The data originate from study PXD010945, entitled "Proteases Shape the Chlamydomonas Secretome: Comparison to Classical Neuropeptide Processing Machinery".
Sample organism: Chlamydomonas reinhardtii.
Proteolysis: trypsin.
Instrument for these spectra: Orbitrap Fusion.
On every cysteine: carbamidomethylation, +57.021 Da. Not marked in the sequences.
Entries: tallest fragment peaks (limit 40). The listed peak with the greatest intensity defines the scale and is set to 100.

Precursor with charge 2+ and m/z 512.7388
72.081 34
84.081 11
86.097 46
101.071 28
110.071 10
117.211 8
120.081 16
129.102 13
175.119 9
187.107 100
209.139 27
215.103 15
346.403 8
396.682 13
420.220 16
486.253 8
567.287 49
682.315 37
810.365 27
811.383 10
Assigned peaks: y1 175.119, y4 420.220, y5 567.287, y6 682.315, b2 215.103, y7-H2O++ 396.682, a2 187.107, imm V 72.081, imm Q 101.071, imm F 120.081
Potential peptides: {"DVQDFGTSR": "99%"}
Mods: none
Monoisotopic mass: 1023.4621 Da
Mass error: +0.9 ppm
Intensity explained: 65%
Cleavages seen: 5 of 8
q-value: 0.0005
Source protein: Uncharacterized protein (CHLRE_09g387949v5, A8J135)
Observed mass: 1023.463 Da